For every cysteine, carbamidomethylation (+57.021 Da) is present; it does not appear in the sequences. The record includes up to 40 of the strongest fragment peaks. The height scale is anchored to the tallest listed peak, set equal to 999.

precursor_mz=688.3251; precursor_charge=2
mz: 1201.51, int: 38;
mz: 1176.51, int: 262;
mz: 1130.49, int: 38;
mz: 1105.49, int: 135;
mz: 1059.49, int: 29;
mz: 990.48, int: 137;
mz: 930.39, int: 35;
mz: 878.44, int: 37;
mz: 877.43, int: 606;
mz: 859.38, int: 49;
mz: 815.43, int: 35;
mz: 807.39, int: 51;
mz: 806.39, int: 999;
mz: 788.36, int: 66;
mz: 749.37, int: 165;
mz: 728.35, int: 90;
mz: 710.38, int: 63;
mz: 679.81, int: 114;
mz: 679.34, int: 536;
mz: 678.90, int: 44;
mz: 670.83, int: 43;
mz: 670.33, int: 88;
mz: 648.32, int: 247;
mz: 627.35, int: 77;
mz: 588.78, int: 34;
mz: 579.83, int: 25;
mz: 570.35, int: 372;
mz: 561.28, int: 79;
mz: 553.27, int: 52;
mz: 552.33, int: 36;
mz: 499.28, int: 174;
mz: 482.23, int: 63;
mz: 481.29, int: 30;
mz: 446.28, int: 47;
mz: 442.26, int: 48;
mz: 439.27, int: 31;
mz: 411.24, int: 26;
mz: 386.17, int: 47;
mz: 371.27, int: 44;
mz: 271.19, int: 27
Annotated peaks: y(4) = 446.28; y(5) +D = 561.28; y(6) +S = 648.32; y(7) +T = 749.37; y(8) +G = 806.39; y(9) +A = 877.43; y(9)^2 = 439.27; y(10) +L = 990.48; y(11) +D = 1105.49; y(12) +A = 1176.51; y(12)^2 = 588.78; b(3) +AQA = 271.19; b(4) +D = 386.17; b(5) +L = 499.28; b(6) +A = 570.35; b(7) +G = 627.35; b(8) +T = 728.35; b(9) +S = 815.43; b(10) +D = 930.39; b(11) +E = 1059.49; b(12) +A = 1130.49; b(13) +A = 1201.51; y(8)-H2O = 788.36; y(9)-H2O = 859.38; y(12)-H2O^2 = 579.83; b(5)-H2O = 481.29; b(5)-NH3 = 482.23; b(6)-H2O = 552.33; b(8)-H2O = 710.38; precursor-H2O^2 = 679.34; y(8) iso1 = 807.39; y(9) iso1 = 878.44
ID: AQADLAGTSDEAAR, probability 99%
Mods: none | Elemental formula: C54H90N18O24 | Calculated mass: 1374.6375 Da | Error: -1.4 ppm | Cleavages seen: 12 of 13 | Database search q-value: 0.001 | Order not fixed by the main ion series: A1-Q2

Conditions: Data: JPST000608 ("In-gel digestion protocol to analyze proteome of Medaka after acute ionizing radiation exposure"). Adult wild-type Medaka were either sham-exposed or acutely exposed to 0.5 Gy of caesium-137 gamma radiation, then dissected 24 h later into carcasses, organs and intestines. Tissue proteomes were compared by SDS-PAGE lane fractionation, in-gel tryptic digestion and LC-MS/MS to find radiation-responsive proteins. The protease here was trypsin. Low-resolution MS/MS; allow 0.5 m/z on fragment masses.